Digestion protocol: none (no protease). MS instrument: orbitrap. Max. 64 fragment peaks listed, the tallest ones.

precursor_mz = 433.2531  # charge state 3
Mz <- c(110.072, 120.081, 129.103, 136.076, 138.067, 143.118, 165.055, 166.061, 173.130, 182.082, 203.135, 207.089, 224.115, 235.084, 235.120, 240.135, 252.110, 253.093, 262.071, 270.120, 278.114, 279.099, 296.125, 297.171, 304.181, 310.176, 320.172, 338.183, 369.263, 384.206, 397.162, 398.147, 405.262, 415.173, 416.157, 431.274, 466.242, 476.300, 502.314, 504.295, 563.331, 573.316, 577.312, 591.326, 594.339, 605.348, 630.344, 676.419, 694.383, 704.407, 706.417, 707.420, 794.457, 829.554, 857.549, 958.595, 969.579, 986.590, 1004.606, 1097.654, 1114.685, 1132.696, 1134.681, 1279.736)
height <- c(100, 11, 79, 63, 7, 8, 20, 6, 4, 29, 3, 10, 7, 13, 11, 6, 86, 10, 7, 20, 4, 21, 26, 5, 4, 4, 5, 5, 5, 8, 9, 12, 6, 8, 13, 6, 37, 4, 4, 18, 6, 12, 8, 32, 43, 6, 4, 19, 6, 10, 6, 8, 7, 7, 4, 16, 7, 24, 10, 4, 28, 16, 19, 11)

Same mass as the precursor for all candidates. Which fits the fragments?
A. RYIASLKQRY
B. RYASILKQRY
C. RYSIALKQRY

RYIASLKQRY (A).

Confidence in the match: 0.99
Explained peaks: 136.076 [imm. Y], 182.082 [y1], 320.172 [b2], 338.183 [y2], 405.262 [a3], 466.242 [y3], 476.300 [a4], 504.295 [b4], 563.331 [a5], 573.316 [b5-H2O], 577.312 [y4-NH3], 591.326 [b5], 594.339 [y4], 676.419 [a6], 704.407 [b6], 707.420 [y5], 794.457 [y6]